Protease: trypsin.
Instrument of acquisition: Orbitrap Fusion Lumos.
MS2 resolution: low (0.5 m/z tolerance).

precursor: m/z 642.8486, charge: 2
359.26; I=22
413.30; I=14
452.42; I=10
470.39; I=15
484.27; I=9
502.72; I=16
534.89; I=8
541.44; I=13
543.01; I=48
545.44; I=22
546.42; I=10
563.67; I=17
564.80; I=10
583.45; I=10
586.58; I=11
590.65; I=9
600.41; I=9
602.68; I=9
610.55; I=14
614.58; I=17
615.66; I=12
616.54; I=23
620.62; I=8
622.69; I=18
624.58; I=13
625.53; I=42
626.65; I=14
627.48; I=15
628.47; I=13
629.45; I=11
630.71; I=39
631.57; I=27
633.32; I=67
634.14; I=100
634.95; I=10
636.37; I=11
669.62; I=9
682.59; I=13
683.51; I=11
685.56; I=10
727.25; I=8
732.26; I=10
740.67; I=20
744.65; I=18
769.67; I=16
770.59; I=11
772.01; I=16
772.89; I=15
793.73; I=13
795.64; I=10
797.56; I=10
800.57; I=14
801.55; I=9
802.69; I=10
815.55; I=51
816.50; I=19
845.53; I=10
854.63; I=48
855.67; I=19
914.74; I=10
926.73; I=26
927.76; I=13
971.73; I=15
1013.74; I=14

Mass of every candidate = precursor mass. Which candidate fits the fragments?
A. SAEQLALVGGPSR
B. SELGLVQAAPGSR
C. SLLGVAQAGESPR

Option C: SLLGVAQAGESPR. Ion matches (b and y): 5 for A, 2 for B and 15 for C.

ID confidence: 99%
Peaks accounted for:
  359.26 y3
  452.42 b5-H2O
  470.39 b5
  541.44 b6
  543.01 y11 2+
  545.44 y5
  546.42 y5 iso1
  616.54 y6
  634.14 prec-H2O 2+
  669.62 b7
  740.67 b8
  744.65 y7
  797.56 b9 or y8-H2O
  815.55 y8
  816.50 y8 iso1
  914.74 y9
  926.73 b10
  927.76 b10 iso1
  971.73 y10
  1013.74 b11